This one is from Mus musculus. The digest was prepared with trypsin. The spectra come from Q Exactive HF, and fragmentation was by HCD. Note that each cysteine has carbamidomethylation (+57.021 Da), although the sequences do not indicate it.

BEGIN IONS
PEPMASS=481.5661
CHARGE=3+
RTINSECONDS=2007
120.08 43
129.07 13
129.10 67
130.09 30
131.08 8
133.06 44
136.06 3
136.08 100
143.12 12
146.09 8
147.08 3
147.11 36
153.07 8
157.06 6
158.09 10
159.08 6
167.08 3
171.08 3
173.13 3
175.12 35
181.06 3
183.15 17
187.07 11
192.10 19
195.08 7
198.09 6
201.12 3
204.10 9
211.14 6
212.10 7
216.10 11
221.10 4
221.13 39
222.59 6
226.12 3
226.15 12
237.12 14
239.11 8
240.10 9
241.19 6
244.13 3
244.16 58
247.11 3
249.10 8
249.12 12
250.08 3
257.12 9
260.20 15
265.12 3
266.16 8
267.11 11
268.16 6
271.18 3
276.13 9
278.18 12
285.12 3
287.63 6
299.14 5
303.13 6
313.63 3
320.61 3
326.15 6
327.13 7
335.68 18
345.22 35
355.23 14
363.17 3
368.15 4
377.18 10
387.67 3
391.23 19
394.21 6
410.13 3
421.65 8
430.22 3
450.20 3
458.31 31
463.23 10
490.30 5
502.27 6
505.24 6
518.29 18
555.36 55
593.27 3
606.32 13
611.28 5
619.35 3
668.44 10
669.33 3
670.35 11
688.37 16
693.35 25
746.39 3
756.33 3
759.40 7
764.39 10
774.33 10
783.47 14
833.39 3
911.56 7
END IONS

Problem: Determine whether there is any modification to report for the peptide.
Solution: None.

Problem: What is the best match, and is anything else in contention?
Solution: TFQQSSASSQFPK
Certainty: 0.99

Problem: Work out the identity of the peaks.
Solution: 120.08: imm(F), 129.10: y(1)-H2O, 130.09: y(1)-NH3, 147.11: y(1), 221.13: a(2), 226.15: y(2)-H2O, 244.16: y(2), 249.12: b(2), 285.12: int. QSS-H2O, 303.13: int. QSS, 377.18: b(3), 391.23: y(3), 450.20: int. SSQF, 502.27: y(4)-NH3, 505.24: b(4), 606.32: y(5), 693.35: y(6), 764.39: y(7)

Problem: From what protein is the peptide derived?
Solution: Testis expressed gene 16 (Tex16, F6Z198), residues 383 to 395.